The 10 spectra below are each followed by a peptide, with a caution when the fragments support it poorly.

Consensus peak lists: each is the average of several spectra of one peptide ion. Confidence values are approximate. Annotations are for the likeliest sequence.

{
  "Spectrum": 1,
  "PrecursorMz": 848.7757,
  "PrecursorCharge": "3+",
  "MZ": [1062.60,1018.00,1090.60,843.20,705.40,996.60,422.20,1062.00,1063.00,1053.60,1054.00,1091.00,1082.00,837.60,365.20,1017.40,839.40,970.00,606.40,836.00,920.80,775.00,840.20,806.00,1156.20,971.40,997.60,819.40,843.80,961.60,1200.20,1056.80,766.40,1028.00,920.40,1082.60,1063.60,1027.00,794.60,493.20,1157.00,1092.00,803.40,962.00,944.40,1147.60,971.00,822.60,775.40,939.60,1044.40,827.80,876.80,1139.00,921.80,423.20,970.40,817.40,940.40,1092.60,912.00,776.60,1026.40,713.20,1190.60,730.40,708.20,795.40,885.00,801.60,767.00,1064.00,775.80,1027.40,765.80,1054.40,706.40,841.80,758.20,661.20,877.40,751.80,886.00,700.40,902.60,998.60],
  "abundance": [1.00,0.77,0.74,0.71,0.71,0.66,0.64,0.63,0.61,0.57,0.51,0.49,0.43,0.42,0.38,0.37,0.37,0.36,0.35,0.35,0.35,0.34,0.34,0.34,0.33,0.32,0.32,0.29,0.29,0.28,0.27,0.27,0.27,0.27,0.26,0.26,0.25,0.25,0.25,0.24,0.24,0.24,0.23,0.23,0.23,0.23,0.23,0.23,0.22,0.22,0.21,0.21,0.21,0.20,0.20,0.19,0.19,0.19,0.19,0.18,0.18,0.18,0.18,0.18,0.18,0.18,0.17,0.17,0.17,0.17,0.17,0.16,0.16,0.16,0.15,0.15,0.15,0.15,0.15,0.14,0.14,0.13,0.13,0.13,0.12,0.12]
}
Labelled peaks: 365.20 [y3 +MSK] | 422.20 [y4 +G] | 493.20 [y5 +A] | 606.40 [y6 +I] | 705.40 [y7 +V] | 939.60 [y9 +YA] | 996.60 [y10 +G] | 1053.60 [y20(2+)] | 775.00 [b14(2+)] | 803.40 [b15(2+) +G] | 885.00 [b16(2+) +Y] | 920.80 [b17(2+) +A] | 970.00 [b18(2+) +V] | 1062.00 [b20(2+) +IA] | 1090.60 [b21(2+) +G] | 1156.20 [b22(2+) +M] | 794.60 [b15-H2O(2+)] | 423.20 [y4 isotope] | 706.40 [y7 isotope] | 997.60 [y10 isotope]
Sequence: HSLTINNIIQEDAVGYAVIAGMSK
Confidence in the match: 90%
Matched intensity: 31%

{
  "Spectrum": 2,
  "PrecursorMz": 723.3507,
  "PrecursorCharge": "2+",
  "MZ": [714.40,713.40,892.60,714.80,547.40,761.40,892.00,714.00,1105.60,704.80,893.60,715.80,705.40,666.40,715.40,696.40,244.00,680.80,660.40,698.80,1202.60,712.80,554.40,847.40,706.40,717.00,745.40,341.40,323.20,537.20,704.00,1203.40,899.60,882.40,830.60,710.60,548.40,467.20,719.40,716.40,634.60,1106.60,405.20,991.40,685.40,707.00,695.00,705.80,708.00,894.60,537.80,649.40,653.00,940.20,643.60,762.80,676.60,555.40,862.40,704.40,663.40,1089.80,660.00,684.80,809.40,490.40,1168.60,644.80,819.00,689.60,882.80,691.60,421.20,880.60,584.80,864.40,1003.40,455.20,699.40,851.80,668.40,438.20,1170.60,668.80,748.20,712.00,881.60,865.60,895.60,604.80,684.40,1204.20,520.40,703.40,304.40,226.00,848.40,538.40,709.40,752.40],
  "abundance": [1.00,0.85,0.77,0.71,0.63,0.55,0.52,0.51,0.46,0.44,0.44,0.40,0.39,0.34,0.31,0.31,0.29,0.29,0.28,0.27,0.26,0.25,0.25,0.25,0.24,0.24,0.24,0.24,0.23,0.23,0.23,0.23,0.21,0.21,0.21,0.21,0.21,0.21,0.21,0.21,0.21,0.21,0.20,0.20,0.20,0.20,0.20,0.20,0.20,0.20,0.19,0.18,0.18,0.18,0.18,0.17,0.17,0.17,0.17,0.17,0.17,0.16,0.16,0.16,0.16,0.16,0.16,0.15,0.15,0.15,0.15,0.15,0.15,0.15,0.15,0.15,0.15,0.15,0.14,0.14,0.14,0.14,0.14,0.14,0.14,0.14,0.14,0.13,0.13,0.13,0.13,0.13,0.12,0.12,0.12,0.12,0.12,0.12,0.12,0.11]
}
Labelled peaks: 547.40 [y5] | 660.40 [y6 +L] | 761.40 [y7 +T] | 892.60 [y8 +M] | 991.40 [y9 +V] | 1105.60 [y10 +N] | 666.40 [y12(2+) +PE] | 455.20 [b4] | 554.40 [b5 +V] | 685.40 [b6 +M] | 899.60 [b8 +TL] | 1202.60 [b11 +STD] | 323.20 [b3-H2O] | 438.20 [b4-NH3] | 537.20 [b5-NH3] | 668.40 [b6-NH3] | 882.40 [b8-NH3] | 714.40 [p-H2O(2+)] | 548.40 [y5 isotope] | 893.60 [y8 isotope] | 1106.60 [y10 isotope] | 1203.40 [b11 isotope]
Sequence: NPENVMTLSTDPK
Confidence in the match: 99%
Matched intensity: 31%

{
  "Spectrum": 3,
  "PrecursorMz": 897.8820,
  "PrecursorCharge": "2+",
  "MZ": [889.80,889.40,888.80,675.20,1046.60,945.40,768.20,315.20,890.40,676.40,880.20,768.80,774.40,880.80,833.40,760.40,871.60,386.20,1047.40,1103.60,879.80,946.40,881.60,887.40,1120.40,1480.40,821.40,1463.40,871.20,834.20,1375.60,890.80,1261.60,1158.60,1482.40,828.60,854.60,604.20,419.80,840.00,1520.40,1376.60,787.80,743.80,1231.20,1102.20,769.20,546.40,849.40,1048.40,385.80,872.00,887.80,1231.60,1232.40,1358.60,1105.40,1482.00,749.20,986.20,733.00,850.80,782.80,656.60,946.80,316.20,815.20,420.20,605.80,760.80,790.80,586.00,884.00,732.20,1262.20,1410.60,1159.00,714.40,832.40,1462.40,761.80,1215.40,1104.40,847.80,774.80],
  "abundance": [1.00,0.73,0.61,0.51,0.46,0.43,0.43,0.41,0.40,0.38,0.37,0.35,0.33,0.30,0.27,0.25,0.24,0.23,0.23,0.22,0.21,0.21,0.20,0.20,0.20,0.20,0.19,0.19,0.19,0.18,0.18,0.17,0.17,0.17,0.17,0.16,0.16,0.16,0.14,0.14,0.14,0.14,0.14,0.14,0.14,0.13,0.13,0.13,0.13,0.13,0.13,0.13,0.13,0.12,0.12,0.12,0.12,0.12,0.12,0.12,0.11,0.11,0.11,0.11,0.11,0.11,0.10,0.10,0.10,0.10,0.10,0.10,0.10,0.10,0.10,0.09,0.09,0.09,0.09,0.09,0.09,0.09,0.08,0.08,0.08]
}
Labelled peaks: 315.20 [y3 +PAK] | 386.20 [y4 +A] | 546.40 [y5 +C[+57.0215]] | 675.20 [y6 +E] | 774.40 [y7 +V] | 945.40 [y9 +GN] | 1046.60 [y10 +T] | 1261.60 [y12 +SQ] | 1375.60 [y13 +N] | 768.20 [y14(2+) +C[+57.0215]] | 420.20 [b3 +C[+57.0215]VC[+57.0215]] | 749.20 [b6 +NSQ] | 1120.40 [b10] | 1480.40 [b13 +EC[+57.0215]A] | 1358.60 [y13-NH3] | 604.20 [b5-NH3] | 732.20 [b6-NH3] | 832.40 [b7-H2O] | 833.40 [b7-NH3] | 888.80 [p-H2O(2+)] | 889.80 [p-NH3(2+)] | 946.40 [y9 isotope] | 1047.40 [y10 isotope] | 1376.60 [y13 isotope]
Sequence: C[+57.0215]VC[+57.0215]NSQTGNVEC[+57.0215]APAK
Confidence in the match: 99%
Matched intensity: 41%

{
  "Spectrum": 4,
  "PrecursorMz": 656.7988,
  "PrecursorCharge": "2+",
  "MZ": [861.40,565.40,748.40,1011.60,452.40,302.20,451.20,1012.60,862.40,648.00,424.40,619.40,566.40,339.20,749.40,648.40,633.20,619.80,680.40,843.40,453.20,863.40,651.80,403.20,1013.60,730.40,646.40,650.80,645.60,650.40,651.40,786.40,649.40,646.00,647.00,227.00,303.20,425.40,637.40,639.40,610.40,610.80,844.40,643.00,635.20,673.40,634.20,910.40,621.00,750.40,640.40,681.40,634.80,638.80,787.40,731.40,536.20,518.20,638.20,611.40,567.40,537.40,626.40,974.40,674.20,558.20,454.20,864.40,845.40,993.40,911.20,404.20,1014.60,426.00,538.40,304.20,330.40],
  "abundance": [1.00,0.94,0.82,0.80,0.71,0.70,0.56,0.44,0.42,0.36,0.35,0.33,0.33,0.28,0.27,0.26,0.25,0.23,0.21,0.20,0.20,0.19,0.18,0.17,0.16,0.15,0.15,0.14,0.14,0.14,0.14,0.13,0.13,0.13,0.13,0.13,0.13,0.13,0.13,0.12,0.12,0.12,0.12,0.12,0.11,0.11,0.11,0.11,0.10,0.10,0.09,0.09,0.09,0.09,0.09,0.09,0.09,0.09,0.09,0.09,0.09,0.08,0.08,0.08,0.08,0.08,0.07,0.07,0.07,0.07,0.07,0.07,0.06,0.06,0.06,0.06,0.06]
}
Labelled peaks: 302.20 [y3 +PEG] | 403.20 [y4 +T] | 518.20 [y5 +D] | 633.20 [y6 +D] | 748.40 [y7 +D] | 861.40 [y8 +I] | 974.40 [y9 +I] | 339.20 [b3 +Q[-17.0265]IN] | 452.40 [b4 +I] | 565.40 [b5 +I] | 680.40 [b6 +D] | 910.40 [b8 +DD] | 1011.60 [b9 +T] | 843.40 [y8-H2O] | 993.40 [b9-H2O] | 648.00 [p-H2O(2+)] | 404.20 [y4 isotope] | 453.20 [b4 isotope] | 566.40 [b5 isotope] | 634.20 [y6 isotope] | 681.40 [b6 isotope] | 749.40 [y7 isotope] | 844.40 [y8-H2O isotope] | 862.40 [y8 isotope] | 1012.60 [b9 isotope]
Sequence: Q[-17.0265]INIIDDDTPEG
Confidence in the match: 99%
Matched intensity: 57%

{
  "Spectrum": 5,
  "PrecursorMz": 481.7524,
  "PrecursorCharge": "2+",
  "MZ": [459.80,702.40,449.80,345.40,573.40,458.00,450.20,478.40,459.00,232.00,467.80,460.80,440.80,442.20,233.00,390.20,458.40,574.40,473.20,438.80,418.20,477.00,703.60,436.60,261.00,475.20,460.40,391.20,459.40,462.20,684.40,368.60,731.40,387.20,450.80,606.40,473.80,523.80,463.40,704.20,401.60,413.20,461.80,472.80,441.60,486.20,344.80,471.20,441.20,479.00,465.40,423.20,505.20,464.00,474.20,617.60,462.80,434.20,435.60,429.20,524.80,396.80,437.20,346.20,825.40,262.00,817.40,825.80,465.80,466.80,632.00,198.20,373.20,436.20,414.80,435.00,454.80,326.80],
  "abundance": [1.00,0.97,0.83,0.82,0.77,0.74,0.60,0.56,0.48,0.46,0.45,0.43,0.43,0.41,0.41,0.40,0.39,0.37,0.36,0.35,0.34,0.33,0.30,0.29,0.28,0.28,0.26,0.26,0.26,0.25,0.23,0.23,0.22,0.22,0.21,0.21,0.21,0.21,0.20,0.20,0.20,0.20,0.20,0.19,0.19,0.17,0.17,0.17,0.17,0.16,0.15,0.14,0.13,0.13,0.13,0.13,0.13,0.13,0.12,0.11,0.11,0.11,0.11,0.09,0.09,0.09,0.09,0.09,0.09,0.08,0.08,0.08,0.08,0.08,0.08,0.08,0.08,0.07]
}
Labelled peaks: 232.00 [y2 +GR] | 345.40 [y3 +L] | 458.40 [y4 +L] | 573.40 [y5 +D] | 702.40 [y6 +E] | 261.00 [b2 +M[+15.9949]L] | 390.20 [b3 +E] | 505.20 [b4 +D] | 731.40 [b6 +LL] | 473.20 [p-H2O(2+)] | 574.40 [y5 isotope] | 703.60 [y6 isotope]
Sequence: M[+15.9949]LEDLLGR
Confidence in the match: 99%
Matched intensity: 26%

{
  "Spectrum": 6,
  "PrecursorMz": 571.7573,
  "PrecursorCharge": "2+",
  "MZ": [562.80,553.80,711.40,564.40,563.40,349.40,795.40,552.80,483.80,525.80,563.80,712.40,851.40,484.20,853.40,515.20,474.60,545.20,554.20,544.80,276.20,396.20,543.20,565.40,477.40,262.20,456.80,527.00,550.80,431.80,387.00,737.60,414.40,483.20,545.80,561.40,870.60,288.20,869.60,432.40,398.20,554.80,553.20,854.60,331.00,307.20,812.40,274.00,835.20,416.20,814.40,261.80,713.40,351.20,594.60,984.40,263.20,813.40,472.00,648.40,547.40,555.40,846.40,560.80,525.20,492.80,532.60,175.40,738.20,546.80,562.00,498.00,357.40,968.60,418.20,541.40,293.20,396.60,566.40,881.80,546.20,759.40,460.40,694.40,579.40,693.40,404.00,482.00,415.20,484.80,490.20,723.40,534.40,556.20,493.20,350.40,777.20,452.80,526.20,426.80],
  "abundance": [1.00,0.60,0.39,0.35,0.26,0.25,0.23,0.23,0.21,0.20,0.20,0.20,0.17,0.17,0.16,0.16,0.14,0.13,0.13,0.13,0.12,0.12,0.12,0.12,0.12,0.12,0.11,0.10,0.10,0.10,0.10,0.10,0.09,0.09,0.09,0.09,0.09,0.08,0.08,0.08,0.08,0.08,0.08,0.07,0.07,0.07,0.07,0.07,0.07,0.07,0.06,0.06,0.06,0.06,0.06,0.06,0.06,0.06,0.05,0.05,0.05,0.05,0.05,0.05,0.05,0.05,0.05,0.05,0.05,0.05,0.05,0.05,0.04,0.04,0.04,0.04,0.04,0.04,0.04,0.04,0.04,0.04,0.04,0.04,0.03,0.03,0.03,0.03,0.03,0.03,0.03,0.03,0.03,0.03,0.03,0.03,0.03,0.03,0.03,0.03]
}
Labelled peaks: 262.20 [y2 +SR] | 349.40 [y3 +S] | 477.40 [y4 +Q] | 564.40 [y5 +S] | 711.40 [y6 +F] | 812.40 [y7 +T] | 869.60 [y8 +G] | 432.40 [b5] | 579.40 [b6 +F] | 968.60 [b10] | 547.40 [y5-NH3] | 693.40 [y6-H2O] | 694.40 [y6-NH3] | 795.40 [y7-NH3] | 414.40 [b5-H2O] | 561.40 [b6-H2O] | 648.40 [b7-H2O] | 562.80 [p-H2O(2+)] | 350.40 [y3 isotope] | 415.20 [b5-H2O isotope] | 565.40 [y5 isotope] | 712.40 [y6 isotope]
Sequence: ASDGTFSQSSR
Confidence in the match: 99%
Matched intensity: 34%

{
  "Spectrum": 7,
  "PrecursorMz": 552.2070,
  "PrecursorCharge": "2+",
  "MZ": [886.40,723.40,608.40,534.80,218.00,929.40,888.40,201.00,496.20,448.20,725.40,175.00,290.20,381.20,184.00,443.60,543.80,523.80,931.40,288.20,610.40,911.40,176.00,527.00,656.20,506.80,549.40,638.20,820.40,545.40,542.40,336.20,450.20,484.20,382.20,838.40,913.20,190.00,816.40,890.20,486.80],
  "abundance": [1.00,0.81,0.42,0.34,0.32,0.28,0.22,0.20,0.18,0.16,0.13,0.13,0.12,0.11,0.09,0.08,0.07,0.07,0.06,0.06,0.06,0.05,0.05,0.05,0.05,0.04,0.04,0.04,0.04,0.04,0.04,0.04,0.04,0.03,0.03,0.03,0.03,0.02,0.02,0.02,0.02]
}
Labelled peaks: 175.00 [y1 +R] | 288.20 [y2 +I] | 448.20 [y3 +C[+57.0215]] | 608.40 [y4 +C[+57.0215]] | 723.40 [y5 +D] | 886.40 [y6 +Y] | 523.80 [y7(2+) +C[+57.0215]] | 218.00 [b2 +GC[+57.0215]] | 381.20 [b3 +Y] | 496.20 [b4 +D] | 656.20 [b5 +C[+57.0215]] | 816.40 [b6 +C[+57.0215]] | 929.40 [b7 +I] | 201.00 [b2-NH3] | 638.20 [b5-H2O] | 911.40 [b7-H2O] | 190.00 [a2] | 382.20 [b3 isotope]
Sequence: GC[+57.0215]YDC[+57.0215]C[+57.0215]IR
Confidence in the match: 99%
Matched intensity: 70%

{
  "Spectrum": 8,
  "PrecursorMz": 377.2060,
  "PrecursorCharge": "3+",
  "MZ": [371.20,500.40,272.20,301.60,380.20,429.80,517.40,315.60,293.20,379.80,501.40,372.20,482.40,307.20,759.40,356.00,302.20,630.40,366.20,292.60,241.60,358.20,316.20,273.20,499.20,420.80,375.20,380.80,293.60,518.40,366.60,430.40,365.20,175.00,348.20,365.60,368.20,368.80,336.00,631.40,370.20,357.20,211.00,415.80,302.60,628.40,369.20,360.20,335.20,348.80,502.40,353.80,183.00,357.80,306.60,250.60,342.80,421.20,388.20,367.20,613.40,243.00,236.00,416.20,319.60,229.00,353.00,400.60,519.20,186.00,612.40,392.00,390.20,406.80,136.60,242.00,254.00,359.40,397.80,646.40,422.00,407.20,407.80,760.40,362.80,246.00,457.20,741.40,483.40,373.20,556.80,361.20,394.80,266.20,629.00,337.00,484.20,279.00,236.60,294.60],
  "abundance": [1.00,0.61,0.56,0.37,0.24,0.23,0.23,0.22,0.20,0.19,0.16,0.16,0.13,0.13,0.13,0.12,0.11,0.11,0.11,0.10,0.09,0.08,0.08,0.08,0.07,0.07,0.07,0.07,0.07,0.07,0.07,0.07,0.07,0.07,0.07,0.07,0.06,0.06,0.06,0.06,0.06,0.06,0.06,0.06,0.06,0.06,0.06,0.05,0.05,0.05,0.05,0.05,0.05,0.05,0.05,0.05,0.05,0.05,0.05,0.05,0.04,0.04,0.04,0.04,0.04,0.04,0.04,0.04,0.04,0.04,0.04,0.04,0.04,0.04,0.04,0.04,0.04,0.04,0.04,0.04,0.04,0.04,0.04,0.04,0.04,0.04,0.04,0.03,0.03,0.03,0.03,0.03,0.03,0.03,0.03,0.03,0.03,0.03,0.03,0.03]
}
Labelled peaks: 272.20 [y2 +PR] | 371.20 [y3 +V] | 500.40 [y4 +E] | 388.20 [b3 +C[+57.0215]KV] | 517.40 [b4 +E] | 630.40 [b5 +I] | 315.60 [b5(2+)] | 759.40 [b6 +E] | 380.20 [b6(2+)] | 429.80 [b7(2+) +V] | 372.20 [y3 isotope] | 501.40 [y4 isotope] | 518.40 [b4 isotope] | 631.40 [b5 isotope] | 760.40 [b6 isotope]
Sequence: C[+57.0215]KVEIEVPR
Confidence in the match: 99%
Matched intensity: 43%

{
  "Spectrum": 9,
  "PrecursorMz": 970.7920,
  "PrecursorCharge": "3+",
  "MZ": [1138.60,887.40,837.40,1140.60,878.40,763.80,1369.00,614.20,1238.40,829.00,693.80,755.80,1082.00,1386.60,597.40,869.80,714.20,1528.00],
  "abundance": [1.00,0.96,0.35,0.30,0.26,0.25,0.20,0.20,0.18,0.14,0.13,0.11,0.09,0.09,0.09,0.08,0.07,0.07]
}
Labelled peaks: 878.40 [y7] | 1138.60 [y9 +PY] | 614.20 [b5] | 714.20 [b12(2+)] | 763.80 [b13(2+) +V] | 837.40 [b14(2+) +F] | 887.40 [b15(2+) +V] | 1082.00 [b18(2+) +PYE] | 1369.00 [b23(2+)] | 597.40 [b5-NH3]
Sequence: QQQQTPPTLEEFVFVPYEDADC[+57.0215]LR
Confidence in the match: 60%
Close rivals: none of these (confidence 40%)

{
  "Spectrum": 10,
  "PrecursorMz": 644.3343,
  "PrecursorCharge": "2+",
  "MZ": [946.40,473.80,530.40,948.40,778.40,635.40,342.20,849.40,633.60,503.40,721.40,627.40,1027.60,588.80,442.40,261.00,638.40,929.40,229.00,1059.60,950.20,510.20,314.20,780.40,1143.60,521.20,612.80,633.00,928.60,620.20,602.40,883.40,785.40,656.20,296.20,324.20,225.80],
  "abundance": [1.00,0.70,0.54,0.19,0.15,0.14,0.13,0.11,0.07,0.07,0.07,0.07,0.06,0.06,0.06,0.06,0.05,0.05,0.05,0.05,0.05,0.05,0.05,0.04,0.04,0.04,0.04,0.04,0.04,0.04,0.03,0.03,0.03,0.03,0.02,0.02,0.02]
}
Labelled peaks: 261.00 [y2 +NK] | 503.40 [y4 +LE] | 721.40 [y6 +SM] | 778.40 [y7 +G] | 849.40 [y8 +A] | 946.40 [y9 +P] | 473.80 [y9(2+)] | 1059.60 [y10 +I] | 530.40 [y10(2+)] | 229.00 [b2 +ID] | 342.20 [b3 +I] | 510.20 [b5 +PA] | 785.40 [b8 +GSM] | 1027.60 [b10 +LE] | 928.60 [y9-H2O] | 929.40 [y9-NH3] | 324.20 [b3-H2O] | 314.20 [a3] | 635.40 [p-H2O(2+)]
Sequence: IDIPAGSMLENK
Confidence in the match: 99%
Matched intensity: 78%

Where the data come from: Species sampled: Danio rerio. MS2 fragmentation method: CID. Fragment tolerance: 0.5 m/z.